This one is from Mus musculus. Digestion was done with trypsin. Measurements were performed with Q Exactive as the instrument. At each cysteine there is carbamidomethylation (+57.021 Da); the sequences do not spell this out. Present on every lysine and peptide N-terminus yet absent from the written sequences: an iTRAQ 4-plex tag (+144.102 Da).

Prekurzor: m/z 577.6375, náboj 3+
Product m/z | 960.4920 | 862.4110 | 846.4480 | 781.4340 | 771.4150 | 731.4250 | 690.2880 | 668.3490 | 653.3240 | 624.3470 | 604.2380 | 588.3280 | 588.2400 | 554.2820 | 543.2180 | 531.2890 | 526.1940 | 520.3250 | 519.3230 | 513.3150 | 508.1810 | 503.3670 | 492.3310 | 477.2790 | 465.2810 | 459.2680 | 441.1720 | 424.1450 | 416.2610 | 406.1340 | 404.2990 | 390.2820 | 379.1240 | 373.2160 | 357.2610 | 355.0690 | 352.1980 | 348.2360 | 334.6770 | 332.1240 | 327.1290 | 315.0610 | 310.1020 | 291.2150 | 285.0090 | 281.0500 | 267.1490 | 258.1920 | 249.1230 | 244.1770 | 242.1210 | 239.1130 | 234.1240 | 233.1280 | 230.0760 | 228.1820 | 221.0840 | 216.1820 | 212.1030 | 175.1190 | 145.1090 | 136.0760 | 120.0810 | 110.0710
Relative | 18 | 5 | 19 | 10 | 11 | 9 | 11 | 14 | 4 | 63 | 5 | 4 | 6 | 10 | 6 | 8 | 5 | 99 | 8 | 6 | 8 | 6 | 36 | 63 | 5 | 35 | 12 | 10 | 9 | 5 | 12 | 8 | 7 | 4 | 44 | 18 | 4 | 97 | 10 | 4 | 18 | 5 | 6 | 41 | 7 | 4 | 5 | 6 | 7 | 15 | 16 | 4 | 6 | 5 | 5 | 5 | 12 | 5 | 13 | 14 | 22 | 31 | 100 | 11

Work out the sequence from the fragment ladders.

The precursor m/z of 577.6375 at charge 3+ translates to a neutral mass of 1729.891 Da.

y series, read from the C-terminus, beginning at water plus a proton (19.018):
y1 291.2150: +272.1972 = K(+144.10)
y2 348.2360: +57.0210 = G
y3 477.2790: +129.0430 = E
y4 624.3470: +147.0680 = F
y5 771.4150: +147.0680 = F
MH+ exceeds the last y ion by 959.48, corresponding to a stretch that the mass alone does not identify

b ions in order from the N-terminus, measured from a proton (1.007):
b1 244.1770: +243.1697 = V with the terminal +144.10
b2 357.2610: +113.0840 = L/I
b3 520.3250: +163.0640 = Y
b5 731.4250: +211.1000 = a gap (could be N + P, in either order)
b6 846.4480: +115.0230 = D
b7 960.4920: +114.0440 = N

Combined: VLY[gap 211.1000]DNFFEGK. These steps give only the mass of each gap. Mass does not tell L from I, so L stands for either.

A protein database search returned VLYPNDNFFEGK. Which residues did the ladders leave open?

PN weighs 211.096, for the gap of 211.1000.
The whole peptide comes to 1729.892 Da, against 1729.891 measured.

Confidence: 0.99
Labelled peaks: 120.0810 imm. F, 136.0760 imm. Y, 145.1090 cleaved tag, 212.1030 internal PN, 216.1820 a(1), 230.0760 internal ND, 244.1770 b(1), 291.2150 y(1), 327.1290 internal PND, 348.2360 y(2), 357.2610 b(2), 441.1720 internal PNDN, 459.2680 y(3)-H2O, 477.2790 y(3), 492.3310 a(3), 520.3250 b(3), 588.2400 internal PNDNF, 624.3470 y(4), 731.4250 b(5), 771.4150 y(5), 846.4480 b(6), 960.4920 b(7)